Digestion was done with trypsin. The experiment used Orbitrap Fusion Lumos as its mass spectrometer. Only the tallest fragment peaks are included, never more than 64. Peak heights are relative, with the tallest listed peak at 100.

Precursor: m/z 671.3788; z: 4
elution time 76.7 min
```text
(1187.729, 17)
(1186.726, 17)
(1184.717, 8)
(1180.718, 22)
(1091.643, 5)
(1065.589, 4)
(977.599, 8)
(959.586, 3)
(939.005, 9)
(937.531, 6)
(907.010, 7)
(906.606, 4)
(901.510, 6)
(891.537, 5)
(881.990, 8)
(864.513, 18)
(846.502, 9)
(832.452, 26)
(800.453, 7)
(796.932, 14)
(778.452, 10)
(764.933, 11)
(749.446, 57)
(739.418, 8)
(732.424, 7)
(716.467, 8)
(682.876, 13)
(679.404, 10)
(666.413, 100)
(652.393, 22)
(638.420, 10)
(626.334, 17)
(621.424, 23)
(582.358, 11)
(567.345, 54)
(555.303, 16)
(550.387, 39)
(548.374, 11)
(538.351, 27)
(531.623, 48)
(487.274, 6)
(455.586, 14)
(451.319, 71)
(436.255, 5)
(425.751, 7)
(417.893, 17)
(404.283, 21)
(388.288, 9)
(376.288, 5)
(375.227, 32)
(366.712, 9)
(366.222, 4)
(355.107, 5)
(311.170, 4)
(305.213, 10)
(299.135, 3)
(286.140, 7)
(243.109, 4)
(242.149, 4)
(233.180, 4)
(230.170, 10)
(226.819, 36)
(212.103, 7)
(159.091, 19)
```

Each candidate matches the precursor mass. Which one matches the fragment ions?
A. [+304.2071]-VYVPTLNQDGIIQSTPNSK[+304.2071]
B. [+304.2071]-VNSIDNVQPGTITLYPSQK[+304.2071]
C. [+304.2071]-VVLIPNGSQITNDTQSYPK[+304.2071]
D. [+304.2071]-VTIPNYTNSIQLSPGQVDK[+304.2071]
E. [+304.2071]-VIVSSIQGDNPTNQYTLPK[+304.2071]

A
Count of matched b and y ions: 14 for A, 3 for B, 3 for C, 3 for D and 3 for E.

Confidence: very strong
What each peak is: 212.103 [int(PN)], 242.149 [int(IQ)], 243.109 [int(NQ)], 286.140 [int(DGI)], 299.135 [int(PNS)], 305.213 [cleaved tag], 366.222 [y(4)-H2O++], 366.712 [y(4)-NH3++], 375.227 [y(4)++], 376.288 [a(1)], 404.283 [b(1)], 425.751 [y(5)++], 451.319 [y(1)], 538.351 [y(2)], 567.345 [b(2)], 638.420 [a(3)], 652.393 [y(3)], 666.413 [b(3)], 732.424 [y(4)-NH3], 749.446 [y(4)], 846.502 [b(5)-H2O], 864.513 [b(5)], 937.531 [y(6)], 959.586 [b(6)-H2O], 977.599 [b(6)], 1065.589 [y(7)], 1091.643 [b(7)]